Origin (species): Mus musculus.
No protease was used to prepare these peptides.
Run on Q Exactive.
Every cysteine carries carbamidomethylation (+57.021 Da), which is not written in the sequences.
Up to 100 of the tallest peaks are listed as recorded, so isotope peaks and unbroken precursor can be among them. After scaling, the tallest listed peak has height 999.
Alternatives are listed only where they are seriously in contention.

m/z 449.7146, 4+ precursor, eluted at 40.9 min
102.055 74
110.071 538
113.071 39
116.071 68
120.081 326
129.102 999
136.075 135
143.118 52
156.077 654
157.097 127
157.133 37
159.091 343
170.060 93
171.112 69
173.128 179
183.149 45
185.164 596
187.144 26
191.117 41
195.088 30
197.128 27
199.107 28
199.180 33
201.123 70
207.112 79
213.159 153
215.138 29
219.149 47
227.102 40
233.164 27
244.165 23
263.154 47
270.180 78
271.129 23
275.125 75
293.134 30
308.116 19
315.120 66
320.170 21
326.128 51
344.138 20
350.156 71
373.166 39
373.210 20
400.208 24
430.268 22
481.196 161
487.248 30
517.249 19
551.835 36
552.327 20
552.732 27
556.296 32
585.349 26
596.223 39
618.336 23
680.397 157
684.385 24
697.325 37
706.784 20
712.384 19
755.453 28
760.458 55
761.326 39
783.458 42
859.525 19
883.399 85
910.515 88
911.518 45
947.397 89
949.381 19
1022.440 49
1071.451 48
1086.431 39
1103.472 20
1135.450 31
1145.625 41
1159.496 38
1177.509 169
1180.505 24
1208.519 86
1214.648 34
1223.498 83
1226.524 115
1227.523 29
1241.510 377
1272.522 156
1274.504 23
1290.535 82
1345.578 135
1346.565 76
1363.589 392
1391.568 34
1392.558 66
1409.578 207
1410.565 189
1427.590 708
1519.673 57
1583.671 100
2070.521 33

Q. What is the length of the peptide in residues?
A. Peptide length = 16 residues.

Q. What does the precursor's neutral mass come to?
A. It is 1794.829 Da, since (m/z − 1.00728) × 4 gives that value.

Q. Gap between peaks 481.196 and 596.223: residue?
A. The spacing of 115.027 matches aspartate (D), whose residue mass is 115.027.

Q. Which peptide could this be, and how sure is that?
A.
  VLGVWGRVGM(ox)EDMGHH | 98%

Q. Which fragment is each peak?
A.
102.055  immonium E
110.071  immonium H
129.102  internal GV-CO
143.118  internal LG-CO
156.077  y1
157.097  internal GV
159.091  immonium W
171.112  internal LG
185.164  a2
195.088  internal GH
213.159  b2
270.180  b3
275.125  y2-H2O
293.134  y2
326.128  internal MGH
350.156  y3
400.208  internal WGR
481.196  y4
596.223  y5
1177.509  y11-CH4SO
1223.498  y11-H2O
1241.510  y11
1363.589  y12-CH4SO
1409.578  y12-H2O
1427.590  y12
1519.673  y14-CH4SO
1583.671  y14